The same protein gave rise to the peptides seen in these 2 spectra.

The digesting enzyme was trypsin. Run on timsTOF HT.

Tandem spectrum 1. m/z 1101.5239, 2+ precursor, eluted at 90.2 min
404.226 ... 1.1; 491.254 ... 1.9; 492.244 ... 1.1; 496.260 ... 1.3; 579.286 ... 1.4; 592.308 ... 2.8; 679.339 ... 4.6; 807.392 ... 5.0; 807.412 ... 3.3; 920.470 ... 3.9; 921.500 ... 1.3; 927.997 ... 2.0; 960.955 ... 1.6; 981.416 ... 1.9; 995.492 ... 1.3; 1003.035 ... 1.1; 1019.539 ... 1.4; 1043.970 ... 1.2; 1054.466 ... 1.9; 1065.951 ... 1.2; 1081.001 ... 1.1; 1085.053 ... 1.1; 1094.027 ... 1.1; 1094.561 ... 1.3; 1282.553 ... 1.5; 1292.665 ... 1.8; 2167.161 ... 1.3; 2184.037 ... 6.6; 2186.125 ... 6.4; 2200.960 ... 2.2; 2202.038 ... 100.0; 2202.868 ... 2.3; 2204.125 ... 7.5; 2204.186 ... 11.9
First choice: YTINSEDSAAMVIQSTSGATR
Probability: 99%
Competing matches: none close
Peaks accounted for:
404.226 y4
491.254 y5
592.308 y6
679.339 y7
807.392 y8
920.470 y9
1019.539 y10
1292.665 y13
492.244 b4
579.286 b5
981.416 b9
1282.553 b12
960.955 y19-NH3(2+)
2202.038 precursor

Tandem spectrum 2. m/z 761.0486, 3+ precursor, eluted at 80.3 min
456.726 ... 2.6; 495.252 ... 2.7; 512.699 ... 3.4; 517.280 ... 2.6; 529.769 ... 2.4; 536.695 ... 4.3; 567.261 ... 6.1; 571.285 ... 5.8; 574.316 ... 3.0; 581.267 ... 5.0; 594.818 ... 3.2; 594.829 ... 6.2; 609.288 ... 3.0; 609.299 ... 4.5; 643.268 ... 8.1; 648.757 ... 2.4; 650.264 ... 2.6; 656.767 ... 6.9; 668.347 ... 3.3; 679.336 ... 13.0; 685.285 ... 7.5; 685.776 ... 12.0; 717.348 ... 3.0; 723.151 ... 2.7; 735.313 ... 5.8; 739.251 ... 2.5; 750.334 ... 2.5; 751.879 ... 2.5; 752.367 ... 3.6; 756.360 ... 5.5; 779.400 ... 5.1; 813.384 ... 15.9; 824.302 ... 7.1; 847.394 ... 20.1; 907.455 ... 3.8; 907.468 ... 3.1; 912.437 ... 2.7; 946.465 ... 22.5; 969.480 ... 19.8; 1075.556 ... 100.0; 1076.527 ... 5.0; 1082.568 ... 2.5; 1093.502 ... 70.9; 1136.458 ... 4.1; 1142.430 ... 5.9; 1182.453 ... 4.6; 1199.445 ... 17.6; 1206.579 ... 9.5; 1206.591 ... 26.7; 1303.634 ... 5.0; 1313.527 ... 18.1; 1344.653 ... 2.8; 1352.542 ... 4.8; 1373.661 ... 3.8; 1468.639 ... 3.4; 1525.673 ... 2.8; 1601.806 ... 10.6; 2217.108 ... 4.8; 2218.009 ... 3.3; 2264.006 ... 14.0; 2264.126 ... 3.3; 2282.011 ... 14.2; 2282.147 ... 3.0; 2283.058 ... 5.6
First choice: RDALDFEVM[Oxidation]IPAQVVQYDR
Probability: 99%
Competing matches: none close
Peaks accounted for:
581.267 y4
779.400 y6
907.468 y7
1075.556 y9
594.818 y10(2+)
668.347 y11(2+)
571.285 b5
847.394 b7
946.465 b8
1093.502 b9
1206.579 b10
1303.634 b11
751.879 b13(2+)
1601.806 b14
529.769 y9-NH3(2+)
679.336 b12-NH3(2+)
Apparently also in the isolation window: DNGHQGEWM[Oxidation]AGLGVGFNFGGSK (3+), giving y6 609.299, y10 969.480, y11 1082.568, b10 1142.430, b14 1468.639

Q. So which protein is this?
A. Baseplate (A0A6M4B767, Pseudomonas phage).

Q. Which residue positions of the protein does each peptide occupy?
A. RDALDFEVMIPAQVVQYDR (27-45), YTINSEDSAAMVIQSTSGATR (138-158).

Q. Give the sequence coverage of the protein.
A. In residues: 40 of 221, or 18%.